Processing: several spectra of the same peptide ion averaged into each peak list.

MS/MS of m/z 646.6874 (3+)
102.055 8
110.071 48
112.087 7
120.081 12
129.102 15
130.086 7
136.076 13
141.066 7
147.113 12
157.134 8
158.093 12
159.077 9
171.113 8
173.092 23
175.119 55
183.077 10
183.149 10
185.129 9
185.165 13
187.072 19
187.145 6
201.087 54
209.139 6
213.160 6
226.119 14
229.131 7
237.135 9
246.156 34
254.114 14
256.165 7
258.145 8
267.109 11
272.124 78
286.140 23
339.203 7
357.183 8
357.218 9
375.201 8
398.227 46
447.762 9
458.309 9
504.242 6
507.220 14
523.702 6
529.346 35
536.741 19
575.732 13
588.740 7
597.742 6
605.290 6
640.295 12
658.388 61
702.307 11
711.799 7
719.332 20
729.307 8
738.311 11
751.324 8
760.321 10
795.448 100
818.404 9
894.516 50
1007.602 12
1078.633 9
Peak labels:
ion	m/z
immonium E	102.055
immonium H	110.071
immonium R-NH3	112.087
int(AL-CO)	157.134
y1-NH3	158.093
int(VA)	171.113
int(EA-CO)	173.092
y1	175.119
int(EA-H2O)	183.077
int(AL)	185.129
int(LV-CO)	185.165
int(EA)	201.087
int(VH-CO)	209.139
int(LV)	213.160
y2-NH3	229.131
int(VH)	237.135
y2	246.156
int(EAA-H2O)	254.114
int(AAL)	256.165
int(KE)	258.145
int(HE)	267.109
int(EAA)	272.124
y7²⁺	398.227
y8²⁺	447.762
y4	458.309
y5	529.346
y6	658.388
y7	795.448
y8	894.516
y9	1007.602
y10	1078.633
Best match: M[Oxidation]PSLSKEAALVHEALVAR (confidence 0.98)
Modified residues: oxidation on M1; Theoretical neutral mass: 1937.0404 Da; Explained intensity: 68%; Backbone bonds with an ion: 9 of 17; From protein: GTP cyclohydrolase 1 (folE, P0A6T5); Taxon: Escherichia coli

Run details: Sampled organism(s): Escherichia coli. Fragmentation | HCD.